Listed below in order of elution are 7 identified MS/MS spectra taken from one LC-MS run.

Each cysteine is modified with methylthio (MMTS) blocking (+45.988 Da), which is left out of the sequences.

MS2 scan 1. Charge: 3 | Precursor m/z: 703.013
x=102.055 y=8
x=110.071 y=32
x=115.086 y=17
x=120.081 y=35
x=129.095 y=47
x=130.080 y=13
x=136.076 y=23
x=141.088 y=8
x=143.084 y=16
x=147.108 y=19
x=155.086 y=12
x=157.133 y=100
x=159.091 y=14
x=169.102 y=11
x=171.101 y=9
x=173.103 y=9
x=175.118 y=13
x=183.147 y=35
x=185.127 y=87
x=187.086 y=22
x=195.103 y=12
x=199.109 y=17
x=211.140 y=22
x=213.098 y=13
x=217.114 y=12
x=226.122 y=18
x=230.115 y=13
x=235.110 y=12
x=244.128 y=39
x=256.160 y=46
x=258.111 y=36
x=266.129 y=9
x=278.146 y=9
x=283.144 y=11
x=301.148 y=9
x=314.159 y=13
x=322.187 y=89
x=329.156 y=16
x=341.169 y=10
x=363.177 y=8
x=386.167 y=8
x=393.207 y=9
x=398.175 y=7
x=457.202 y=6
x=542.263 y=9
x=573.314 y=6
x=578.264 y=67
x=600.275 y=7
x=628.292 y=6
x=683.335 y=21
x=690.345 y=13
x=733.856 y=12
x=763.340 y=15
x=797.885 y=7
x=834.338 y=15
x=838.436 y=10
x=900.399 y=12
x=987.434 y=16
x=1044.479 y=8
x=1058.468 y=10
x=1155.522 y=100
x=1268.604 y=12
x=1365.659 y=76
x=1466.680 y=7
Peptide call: AIAADAGATPLPASHYYDFR
ID confidence: 99%
Formula: C96H139N25O29; Stretches of unproven order: A1-I2, A3-A6, G7-A8, Y17-D18
Peak labels:
x=102.055 y=8 <n/a>
x=110.071 y=32 <immonium H>
x=115.086 y=17 <n/a>
x=120.081 y=35 <immonium F>
x=129.095 y=47 <n/a>
x=130.080 y=13 <n/a>
x=136.076 y=23 <immonium Y>
x=141.088 y=8 <n/a>
x=143.084 y=16 <n/a>
x=147.108 y=19 <n/a>
x=155.086 y=12 <n/a>
x=157.133 y=100 <a2>
x=159.091 y=14 <n/a>
x=169.102 y=11 <n/a>
x=171.101 y=9 <n/a>
x=173.103 y=9 <n/a>
x=175.118 y=13 <y1>
x=183.147 y=35 <n/a>
x=185.127 y=87 <b2>
x=187.086 y=22 <n/a>
x=195.103 y=12 <n/a>
x=199.109 y=17 <int TP>
x=211.140 y=22 <n/a>
x=213.098 y=13 <n/a>
x=217.114 y=12 <n/a>
x=226.122 y=18 <n/a>
x=230.115 y=13 <int GAT>
x=235.110 y=12 <n/a>
x=244.128 y=39 <n/a>
x=256.160 y=46 <n/a>
x=258.111 y=36 <n/a>
x=266.129 y=9 <n/a>
x=278.146 y=9 <n/a>
x=283.144 y=11 <n/a>
x=301.148 y=9 <int AGAT>
x=314.159 y=13 <n/a>
x=322.187 y=89 <y2>
x=329.156 y=16 <n/a>
x=341.169 y=10 <n/a>
x=363.177 y=8 <n/a>
x=386.167 y=8 <n/a>
x=393.207 y=9 <n/a>
x=398.175 y=7 <n/a>
x=457.202 y=6 <n/a>
x=542.263 y=9 <n/a>
x=573.314 y=6 <n/a>
x=578.264 y=67 <y9^2>
x=600.275 y=7 <y4>
x=628.292 y=6 <n/a>
x=683.335 y=21 <y11^2>
x=690.345 y=13 <n/a>
x=733.856 y=12 <y12^2>
x=763.340 y=15 <y5>
x=797.885 y=7 <y14^2>
x=834.338 y=15 <n/a>
x=838.436 y=10 <n/a>
x=900.399 y=12 <y6>
x=987.434 y=16 <y7>
x=1044.479 y=8 <n/a>
x=1058.468 y=10 <y8>
x=1155.522 y=100 <y9>
x=1268.604 y=12 <y10>
x=1365.659 y=76 <y11>
x=1466.680 y=7 <n/a>

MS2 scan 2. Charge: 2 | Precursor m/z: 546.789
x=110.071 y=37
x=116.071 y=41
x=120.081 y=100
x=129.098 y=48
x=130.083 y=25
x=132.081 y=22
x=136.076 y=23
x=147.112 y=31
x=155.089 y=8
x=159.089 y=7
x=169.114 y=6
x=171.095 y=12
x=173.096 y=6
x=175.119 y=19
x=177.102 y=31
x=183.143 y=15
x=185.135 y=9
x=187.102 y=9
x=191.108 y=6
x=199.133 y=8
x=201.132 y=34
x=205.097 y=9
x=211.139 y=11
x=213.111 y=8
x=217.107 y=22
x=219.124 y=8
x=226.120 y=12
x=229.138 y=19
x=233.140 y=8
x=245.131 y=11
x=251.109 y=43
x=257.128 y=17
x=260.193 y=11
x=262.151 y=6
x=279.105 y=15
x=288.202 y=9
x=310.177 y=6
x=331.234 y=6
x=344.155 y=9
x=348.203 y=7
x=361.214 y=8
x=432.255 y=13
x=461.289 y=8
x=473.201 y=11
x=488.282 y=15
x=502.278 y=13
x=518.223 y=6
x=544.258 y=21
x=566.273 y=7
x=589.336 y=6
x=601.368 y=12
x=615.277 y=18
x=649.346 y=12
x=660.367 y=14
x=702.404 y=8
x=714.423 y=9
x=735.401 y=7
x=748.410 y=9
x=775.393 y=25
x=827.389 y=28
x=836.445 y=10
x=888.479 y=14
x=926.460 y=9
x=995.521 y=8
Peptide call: GFLDDIAVSR
ID confidence: 99%
Formula: C48H77N13O16; Protein: ATP synthase subunit alpha (atpA, A8FJR0); Stretches of unproven order: G1-F2, D5-I6, A7-V8
Peak labels:
x=110.071 y=37 <n/a>
x=116.071 y=41 <n/a>
x=120.081 y=100 <immonium F>
x=129.098 y=48 <n/a>
x=130.083 y=25 <n/a>
x=132.081 y=22 <n/a>
x=136.076 y=23 <n/a>
x=147.112 y=31 <n/a>
x=155.089 y=8 <n/a>
x=159.089 y=7 <n/a>
x=169.114 y=6 <n/a>
x=171.095 y=12 <n/a>
x=173.096 y=6 <n/a>
x=175.119 y=19 <y1>
x=177.102 y=31 <a2>
x=183.143 y=15 <n/a>
x=185.135 y=9 <n/a>
x=187.102 y=9 <n/a>
x=191.108 y=6 <n/a>
x=199.133 y=8 <n/a>
x=201.132 y=34 <n/a>
x=205.097 y=9 <b2>
x=211.139 y=11 <n/a>
x=213.111 y=8 <n/a>
x=217.107 y=22 <n/a>
x=219.124 y=8 <n/a>
x=226.120 y=12 <n/a>
x=229.138 y=19 <n/a>
x=233.140 y=8 <n/a>
x=245.131 y=11 <n/a>
x=251.109 y=43 <n/a>
x=257.128 y=17 <n/a>
x=260.193 y=11 <n/a>
x=262.151 y=6 <y2>
x=279.105 y=15 <n/a>
x=288.202 y=9 <n/a>
x=310.177 y=6 <n/a>
x=331.234 y=6 <n/a>
x=344.155 y=9 <n/a>
x=348.203 y=7 <n/a>
x=361.214 y=8 <n/a>
x=432.255 y=13 <y4>
x=461.289 y=8 <n/a>
x=473.201 y=11 <n/a>
x=488.282 y=15 <n/a>
x=502.278 y=13 <n/a>
x=518.223 y=6 <n/a>
x=544.258 y=21 <n/a>
x=566.273 y=7 <n/a>
x=589.336 y=6 <n/a>
x=601.368 y=12 <n/a>
x=615.277 y=18 <n/a>
x=649.346 y=12 <n/a>
x=660.367 y=14 <y6>
x=702.404 y=8 <n/a>
x=714.423 y=9 <n/a>
x=735.401 y=7 <n/a>
x=748.410 y=9 <n/a>
x=775.393 y=25 <y7>
x=827.389 y=28 <n/a>
x=836.445 y=10 <n/a>
x=888.479 y=14 <y8>
x=926.460 y=9 <n/a>
x=995.521 y=8 <n/a>

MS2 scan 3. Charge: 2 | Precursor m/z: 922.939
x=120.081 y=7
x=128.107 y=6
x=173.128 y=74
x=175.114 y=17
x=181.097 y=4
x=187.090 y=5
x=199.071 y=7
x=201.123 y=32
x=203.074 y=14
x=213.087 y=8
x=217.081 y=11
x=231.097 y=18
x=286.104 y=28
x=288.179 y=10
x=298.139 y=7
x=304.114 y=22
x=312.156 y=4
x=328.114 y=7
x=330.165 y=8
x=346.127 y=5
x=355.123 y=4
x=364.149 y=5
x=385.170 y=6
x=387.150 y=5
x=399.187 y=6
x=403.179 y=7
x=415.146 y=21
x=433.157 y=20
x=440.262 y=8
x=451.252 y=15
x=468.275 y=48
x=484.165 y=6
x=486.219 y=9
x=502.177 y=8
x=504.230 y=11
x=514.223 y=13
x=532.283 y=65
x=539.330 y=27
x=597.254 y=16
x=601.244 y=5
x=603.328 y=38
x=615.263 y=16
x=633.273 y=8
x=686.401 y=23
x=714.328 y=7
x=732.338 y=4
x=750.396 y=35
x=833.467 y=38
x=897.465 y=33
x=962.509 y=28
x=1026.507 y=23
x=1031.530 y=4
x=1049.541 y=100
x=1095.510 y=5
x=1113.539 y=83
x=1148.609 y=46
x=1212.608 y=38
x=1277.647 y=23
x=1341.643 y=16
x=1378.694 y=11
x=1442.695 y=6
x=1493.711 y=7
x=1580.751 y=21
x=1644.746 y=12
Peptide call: SISDTEVSEFFAPM(+15.99)LR
ID confidence: 99%
Formula: C81H125N19O28S; Protein: Putative peptidyl-prolyl cis-trans isomerase Cbf2 (cbf2, Q0PAS1); Stretches of unproven order: S1-I2, S3-D4, A12-R16
Peak labels:
x=120.081 y=7 <immonium F>
x=128.107 y=6 <n/a>
x=173.128 y=74 <a2>
x=175.114 y=17 <n/a>
x=181.097 y=4 <n/a>
x=187.090 y=5 <n/a>
x=199.071 y=7 <int DT-H2O>
x=201.123 y=32 <b2>
x=203.074 y=14 <n/a>
x=213.087 y=8 <int TE-H2O>
x=217.081 y=11 <int DT>
x=231.097 y=18 <int TE>
x=286.104 y=28 <int SDT-H2O>
x=288.179 y=10 <n/a>
x=298.139 y=7 <n/a>
x=304.114 y=22 <int SDT>
x=312.156 y=4 <int TEV-H2O>
x=328.114 y=7 <int DTE-H2O>
x=330.165 y=8 <int TEV>
x=346.127 y=5 <int DTE>
x=355.123 y=4 <n/a>
x=364.149 y=5 <int SEF>
x=385.170 y=6 <b4-H2O>
x=387.150 y=5 <n/a>
x=399.187 y=6 <n/a>
x=403.179 y=7 <b4>
x=415.146 y=21 <n/a>
x=433.157 y=20 <int SDTE>
x=440.262 y=8 <n/a>
x=451.252 y=15 <n/a>
x=468.275 y=48 <n/a>
x=484.165 y=6 <n/a>
x=486.219 y=9 <b5-H2O>
x=502.177 y=8 <n/a>
x=504.230 y=11 <b5>
x=514.223 y=13 <n/a>
x=532.283 y=65 <n/a>
x=539.330 y=27 <y5-CH4SO>
x=597.254 y=16 <n/a>
x=601.244 y=5 <n/a>
x=603.328 y=38 <y5>
x=615.263 y=16 <b6-H2O>
x=633.273 y=8 <b6>
x=686.401 y=23 <y6-CH4SO>
x=714.328 y=7 <b7-H2O>
x=732.338 y=4 <b7>
x=750.396 y=35 <y6>
x=833.467 y=38 <y7-CH4SO>
x=897.465 y=33 <y7>
x=962.509 y=28 <y8-CH4SO>
x=1026.507 y=23 <y8>
x=1031.530 y=4 <n/a>
x=1049.541 y=100 <y9-CH4SO>
x=1095.510 y=5 <n/a>
x=1113.539 y=83 <y9>
x=1148.609 y=46 <y10-CH4SO>
x=1212.608 y=38 <y10>
x=1277.647 y=23 <y11-CH4SO>
x=1341.643 y=16 <y11>
x=1378.694 y=11 <y12-CH4SO>
x=1442.695 y=6 <y12>
x=1493.711 y=7 <n/a>
x=1580.751 y=21 <y14-CH4SO>
x=1644.746 y=12 <y14>

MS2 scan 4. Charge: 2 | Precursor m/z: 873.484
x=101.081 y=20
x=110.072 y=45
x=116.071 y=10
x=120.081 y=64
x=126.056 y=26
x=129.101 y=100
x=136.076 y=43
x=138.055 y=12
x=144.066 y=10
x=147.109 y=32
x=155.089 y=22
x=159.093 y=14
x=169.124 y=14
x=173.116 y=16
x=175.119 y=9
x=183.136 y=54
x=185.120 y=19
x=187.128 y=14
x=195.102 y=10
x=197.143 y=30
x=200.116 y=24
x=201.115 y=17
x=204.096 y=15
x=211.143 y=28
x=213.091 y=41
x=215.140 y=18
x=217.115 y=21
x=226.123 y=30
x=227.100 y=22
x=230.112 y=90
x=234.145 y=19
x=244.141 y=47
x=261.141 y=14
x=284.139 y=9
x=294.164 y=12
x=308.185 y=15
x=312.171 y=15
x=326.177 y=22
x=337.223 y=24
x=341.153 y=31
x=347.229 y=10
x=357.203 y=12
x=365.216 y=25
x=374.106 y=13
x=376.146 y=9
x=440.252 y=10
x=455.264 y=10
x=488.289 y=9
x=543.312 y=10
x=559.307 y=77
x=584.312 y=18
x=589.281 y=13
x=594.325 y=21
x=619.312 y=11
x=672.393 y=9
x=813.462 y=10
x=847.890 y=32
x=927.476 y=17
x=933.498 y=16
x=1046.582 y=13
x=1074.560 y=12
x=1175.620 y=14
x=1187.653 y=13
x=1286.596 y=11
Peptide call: KLDTIEIFNIPDLSK
ID confidence: 99%
Formula: C80H132N18O25; Stretches of unproven order: K1-I5, F8-N9, P11-D12
Peak labels:
x=101.081 y=20 <n/a>
x=110.072 y=45 <n/a>
x=116.071 y=10 <n/a>
x=120.081 y=64 <immonium F>
x=126.056 y=26 <n/a>
x=129.101 y=100 <y1-H2O>
x=136.076 y=43 <n/a>
x=138.055 y=12 <n/a>
x=144.066 y=10 <n/a>
x=147.109 y=32 <y1>
x=155.089 y=22 <n/a>
x=159.093 y=14 <n/a>
x=169.124 y=14 <n/a>
x=173.116 y=16 <n/a>
x=175.119 y=9 <n/a>
x=183.136 y=54 <n/a>
x=185.120 y=19 <n/a>
x=187.128 y=14 <n/a>
x=195.102 y=10 <n/a>
x=197.143 y=30 <n/a>
x=200.116 y=24 <n/a>
x=201.115 y=17 <n/a>
x=204.096 y=15 <n/a>
x=211.143 y=28 <n/a>
x=213.091 y=41 <n/a>
x=215.140 y=18 <n/a>
x=217.115 y=21 <y2-NH3>
x=226.123 y=30 <n/a>
x=227.100 y=22 <n/a>
x=230.112 y=90 <n/a>
x=234.145 y=19 <y2>
x=244.141 y=47 <n/a>
x=261.141 y=14 <n/a>
x=284.139 y=9 <n/a>
x=294.164 y=12 <n/a>
x=308.185 y=15 <n/a>
x=312.171 y=15 <n/a>
x=326.177 y=22 <n/a>
x=337.223 y=24 <n/a>
x=341.153 y=31 <n/a>
x=347.229 y=10 <y3>
x=357.203 y=12 <n/a>
x=365.216 y=25 <n/a>
x=374.106 y=13 <n/a>
x=376.146 y=9 <n/a>
x=440.252 y=10 <b4-H2O>
x=455.264 y=10 <n/a>
x=488.289 y=9 <n/a>
x=543.312 y=10 <n/a>
x=559.307 y=77 <y5>
x=584.312 y=18 <n/a>
x=589.281 y=13 <n/a>
x=594.325 y=21 <b10^2>
x=619.312 y=11 <n/a>
x=672.393 y=9 <y6>
x=813.462 y=10 <b7>
x=847.890 y=32 <n/a>
x=927.476 y=17 <n/a>
x=933.498 y=16 <y8>
x=1046.582 y=13 <y9>
x=1074.560 y=12 <b9>
x=1175.620 y=14 <y10>
x=1187.653 y=13 <b10>
x=1286.596 y=11 <n/a>

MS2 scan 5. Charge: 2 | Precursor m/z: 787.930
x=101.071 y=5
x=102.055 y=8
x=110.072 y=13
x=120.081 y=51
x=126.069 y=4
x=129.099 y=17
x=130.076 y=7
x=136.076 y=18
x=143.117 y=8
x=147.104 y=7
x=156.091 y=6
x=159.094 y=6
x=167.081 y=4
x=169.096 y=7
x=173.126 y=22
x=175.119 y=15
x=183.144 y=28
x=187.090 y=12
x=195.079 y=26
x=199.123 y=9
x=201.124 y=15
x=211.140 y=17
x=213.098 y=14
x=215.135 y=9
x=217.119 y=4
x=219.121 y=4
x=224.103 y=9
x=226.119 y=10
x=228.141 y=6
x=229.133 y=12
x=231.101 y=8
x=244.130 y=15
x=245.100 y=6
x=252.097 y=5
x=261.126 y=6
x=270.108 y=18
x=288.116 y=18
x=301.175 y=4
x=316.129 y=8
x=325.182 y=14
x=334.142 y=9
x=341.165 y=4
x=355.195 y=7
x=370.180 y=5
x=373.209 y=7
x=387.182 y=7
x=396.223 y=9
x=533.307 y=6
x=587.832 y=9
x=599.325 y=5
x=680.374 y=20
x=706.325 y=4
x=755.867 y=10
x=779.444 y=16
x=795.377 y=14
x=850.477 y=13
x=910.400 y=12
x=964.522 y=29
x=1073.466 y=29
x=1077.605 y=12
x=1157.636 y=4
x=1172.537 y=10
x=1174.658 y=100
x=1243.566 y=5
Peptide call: ETGLPLNAVFSTLGR
ID confidence: 99%
Formula: C70H115N19O22; Stretches of unproven order: E1-T2, S11-G14
Peak labels:
x=101.071 y=5 <n/a>
x=102.055 y=8 <a1>
x=110.072 y=13 <n/a>
x=120.081 y=51 <immonium F>
x=126.069 y=4 <n/a>
x=129.099 y=17 <n/a>
x=130.076 y=7 <n/a>
x=136.076 y=18 <n/a>
x=143.117 y=8 <n/a>
x=147.104 y=7 <n/a>
x=156.091 y=6 <n/a>
x=159.094 y=6 <n/a>
x=167.081 y=4 <n/a>
x=169.096 y=7 <n/a>
x=173.126 y=22 <n/a>
x=175.119 y=15 <y1>
x=183.144 y=28 <n/a>
x=187.090 y=12 <n/a>
x=195.079 y=26 <n/a>
x=199.123 y=9 <n/a>
x=201.124 y=15 <n/a>
x=211.140 y=17 <n/a>
x=213.098 y=14 <n/a>
x=215.135 y=9 <n/a>
x=217.119 y=4 <n/a>
x=219.121 y=4 <n/a>
x=224.103 y=9 <n/a>
x=226.119 y=10 <n/a>
x=228.141 y=6 <n/a>
x=229.133 y=12 <n/a>
x=231.101 y=8 <b2>
x=244.130 y=15 <n/a>
x=245.100 y=6 <n/a>
x=252.097 y=5 <n/a>
x=261.126 y=6 <n/a>
x=270.108 y=18 <b3-H2O>
x=288.116 y=18 <b3>
x=301.175 y=4 <n/a>
x=316.129 y=8 <n/a>
x=325.182 y=14 <n/a>
x=334.142 y=9 <n/a>
x=341.165 y=4 <n/a>
x=355.195 y=7 <n/a>
x=370.180 y=5 <n/a>
x=373.209 y=7 <n/a>
x=387.182 y=7 <n/a>
x=396.223 y=9 <int PLNA>
x=533.307 y=6 <y5>
x=587.832 y=9 <y11^2>
x=599.325 y=5 <n/a>
x=680.374 y=20 <y6>
x=706.325 y=4 <n/a>
x=755.867 y=10 <n/a>
x=779.444 y=16 <y7>
x=795.377 y=14 <n/a>
x=850.477 y=13 <y8>
x=910.400 y=12 <n/a>
x=964.522 y=29 <y9>
x=1073.466 y=29 <n/a>
x=1077.605 y=12 <y10>
x=1157.636 y=4 <y11-NH3>
x=1172.537 y=10 <n/a>
x=1174.658 y=100 <y11>
x=1243.566 y=5 <n/a>
Probably mixed in: EGFAVYDFFNPDR/2 at m/z 788.86, with 334.142 (b3) | 795.377 (y6) | 910.400 (y7) | 1073.466 (y8) | 1172.537 (y9)

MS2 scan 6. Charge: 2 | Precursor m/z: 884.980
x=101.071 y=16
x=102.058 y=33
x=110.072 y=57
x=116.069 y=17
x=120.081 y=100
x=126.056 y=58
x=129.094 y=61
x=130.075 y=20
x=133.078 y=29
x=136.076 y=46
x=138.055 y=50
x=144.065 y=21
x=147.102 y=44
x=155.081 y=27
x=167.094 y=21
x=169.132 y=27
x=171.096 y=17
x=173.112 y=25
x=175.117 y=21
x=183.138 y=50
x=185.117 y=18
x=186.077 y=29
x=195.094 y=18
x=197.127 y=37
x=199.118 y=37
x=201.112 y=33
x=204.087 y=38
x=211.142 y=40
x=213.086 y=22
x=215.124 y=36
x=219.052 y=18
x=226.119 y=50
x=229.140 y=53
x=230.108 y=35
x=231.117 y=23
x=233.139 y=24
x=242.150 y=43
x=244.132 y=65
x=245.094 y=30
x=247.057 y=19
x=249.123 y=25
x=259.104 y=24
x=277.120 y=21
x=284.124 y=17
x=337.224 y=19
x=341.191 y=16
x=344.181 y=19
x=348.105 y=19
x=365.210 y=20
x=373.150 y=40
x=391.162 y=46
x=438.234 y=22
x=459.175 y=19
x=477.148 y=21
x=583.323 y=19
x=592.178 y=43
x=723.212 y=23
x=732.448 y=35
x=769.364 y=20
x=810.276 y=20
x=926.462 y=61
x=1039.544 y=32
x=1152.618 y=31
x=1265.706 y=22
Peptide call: EFNILILPYEVYQK
ID confidence: 99%
Formula: C86H129N17O23; Stretches of unproven order: E1-F2, P8-V11, Y12-K14
Peak labels:
x=101.071 y=16 <immonium Q>
x=102.058 y=33 <n/a>
x=110.072 y=57 <n/a>
x=116.069 y=17 <n/a>
x=120.081 y=100 <immonium F>
x=126.056 y=58 <n/a>
x=129.094 y=61 <n/a>
x=130.075 y=20 <n/a>
x=133.078 y=29 <n/a>
x=136.076 y=46 <immonium Y>
x=138.055 y=50 <n/a>
x=144.065 y=21 <n/a>
x=147.102 y=44 <n/a>
x=155.081 y=27 <n/a>
x=167.094 y=21 <n/a>
x=169.132 y=27 <n/a>
x=171.096 y=17 <n/a>
x=173.112 y=25 <n/a>
x=175.117 y=21 <n/a>
x=183.138 y=50 <n/a>
x=185.117 y=18 <n/a>
x=186.077 y=29 <n/a>
x=195.094 y=18 <n/a>
x=197.127 y=37 <n/a>
x=199.118 y=37 <n/a>
x=201.112 y=33 <n/a>
x=204.087 y=38 <n/a>
x=211.142 y=40 <n/a>
x=213.086 y=22 <n/a>
x=215.124 y=36 <n/a>
x=219.052 y=18 <n/a>
x=226.119 y=50 <n/a>
x=229.140 y=53 <n/a>
x=230.108 y=35 <n/a>
x=231.117 y=23 <n/a>
x=233.139 y=24 <n/a>
x=242.150 y=43 <n/a>
x=244.132 y=65 <n/a>
x=245.094 y=30 <n/a>
x=247.057 y=19 <n/a>
x=249.123 y=25 <a2>
x=259.104 y=24 <b2-H2O>
x=277.120 y=21 <b2>
x=284.124 y=17 <n/a>
x=337.224 y=19 <n/a>
x=341.191 y=16 <n/a>
x=344.181 y=19 <n/a>
x=348.105 y=19 <n/a>
x=365.210 y=20 <n/a>
x=373.150 y=40 <b3-H2O>
x=391.162 y=46 <b3>
x=438.234 y=22 <y3>
x=459.175 y=19 <n/a>
x=477.148 y=21 <n/a>
x=583.323 y=19 <n/a>
x=592.178 y=43 <n/a>
x=723.212 y=23 <n/a>
x=732.448 y=35 <n/a>
x=769.364 y=20 <n/a>
x=810.276 y=20 <n/a>
x=926.462 y=61 <y7>
x=1039.544 y=32 <y8>
x=1152.618 y=31 <y9>
x=1265.706 y=22 <y10>

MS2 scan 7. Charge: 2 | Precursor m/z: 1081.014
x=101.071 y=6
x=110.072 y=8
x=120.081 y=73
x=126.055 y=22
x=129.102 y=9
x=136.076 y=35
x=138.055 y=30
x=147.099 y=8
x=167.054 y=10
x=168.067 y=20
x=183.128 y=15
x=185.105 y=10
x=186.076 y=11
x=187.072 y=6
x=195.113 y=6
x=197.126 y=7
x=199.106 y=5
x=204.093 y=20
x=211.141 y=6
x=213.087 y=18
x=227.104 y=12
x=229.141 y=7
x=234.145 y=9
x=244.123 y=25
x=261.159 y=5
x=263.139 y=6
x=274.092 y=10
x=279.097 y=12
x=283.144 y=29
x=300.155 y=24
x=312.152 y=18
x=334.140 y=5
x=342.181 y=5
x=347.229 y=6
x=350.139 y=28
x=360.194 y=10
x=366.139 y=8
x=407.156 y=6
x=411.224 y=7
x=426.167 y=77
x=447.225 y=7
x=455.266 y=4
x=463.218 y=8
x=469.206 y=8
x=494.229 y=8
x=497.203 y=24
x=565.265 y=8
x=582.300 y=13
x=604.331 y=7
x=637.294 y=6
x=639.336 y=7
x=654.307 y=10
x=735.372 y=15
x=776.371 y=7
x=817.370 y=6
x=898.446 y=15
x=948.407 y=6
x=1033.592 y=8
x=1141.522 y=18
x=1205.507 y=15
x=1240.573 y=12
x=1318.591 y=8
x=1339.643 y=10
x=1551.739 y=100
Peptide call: FYDALPDVVNEYMQEISK
ID confidence: 99%
Formula: C98H145N21O32S; Stretches of unproven order: F1-D3, P6-V9, N10-Y12, Q14-E15, S17-K18
Peak labels:
x=101.071 y=6 <immonium Q>
x=110.072 y=8 <n/a>
x=120.081 y=73 <immonium F>
x=126.055 y=22 <n/a>
x=129.102 y=9 <y1-H2O>
x=136.076 y=35 <immonium Y>
x=138.055 y=30 <n/a>
x=147.099 y=8 <n/a>
x=167.054 y=10 <n/a>
x=168.067 y=20 <n/a>
x=183.128 y=15 <n/a>
x=185.105 y=10 <n/a>
x=186.076 y=11 <n/a>
x=187.072 y=6 <int DA>
x=195.113 y=6 <n/a>
x=197.126 y=7 <n/a>
x=199.106 y=5 <n/a>
x=204.093 y=20 <n/a>
x=211.141 y=6 <n/a>
x=213.087 y=18 <int PD>
x=227.104 y=12 <n/a>
x=229.141 y=7 <n/a>
x=234.145 y=9 <y2>
x=244.123 y=25 <n/a>
x=261.159 y=5 <n/a>
x=263.139 y=6 <n/a>
x=274.092 y=10 <n/a>
x=279.097 y=12 <int YD>
x=283.144 y=29 <a2>
x=300.155 y=24 <int DAL>
x=312.152 y=18 <n/a>
x=334.140 y=5 <n/a>
x=342.181 y=5 <n/a>
x=347.229 y=6 <y3>
x=350.139 y=28 <n/a>
x=360.194 y=10 <n/a>
x=366.139 y=8 <n/a>
x=407.156 y=6 <int NEY>
x=411.224 y=7 <int PDVV>
x=426.167 y=77 <b3>
x=447.225 y=7 <n/a>
x=455.266 y=4 <n/a>
x=463.218 y=8 <int YDAL>
x=469.206 y=8 <a4>
x=494.229 y=8 <n/a>
x=497.203 y=24 <b4>
x=565.265 y=8 <n/a>
x=582.300 y=13 <n/a>
x=604.331 y=7 <y5>
x=637.294 y=6 <n/a>
x=639.336 y=7 <n/a>
x=654.307 y=10 <int PDVVNE>
x=735.372 y=15 <y6>
x=776.371 y=7 <y13^2>
x=817.370 y=6 <n/a>
x=898.446 y=15 <n/a>
x=948.407 y=6 <n/a>
x=1033.592 y=8 <n/a>
x=1141.522 y=18 <y9>
x=1205.507 y=15 <n/a>
x=1240.573 y=12 <n/a>
x=1318.591 y=8 <n/a>
x=1339.643 y=10 <n/a>
x=1551.739 y=100 <y13>

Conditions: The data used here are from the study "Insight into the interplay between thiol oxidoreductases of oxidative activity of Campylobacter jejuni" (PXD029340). The sample was prepared from Campylobacter jejuni subsp. jejuni 81116. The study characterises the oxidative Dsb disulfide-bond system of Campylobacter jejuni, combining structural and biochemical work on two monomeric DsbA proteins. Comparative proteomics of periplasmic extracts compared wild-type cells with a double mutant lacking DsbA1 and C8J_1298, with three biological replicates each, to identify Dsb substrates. The sample: strain: 81116; genome: CP000814; material: cells; extract: periplasmic proteins (osmotic shock, TCA precipitation); medium: BHI with 5% fetal bovine serum; time: 16-18 h; setting: microaerobic, 37 °C. Protease for the digest: trypsin. What were the spectra measured on? Q Exactive.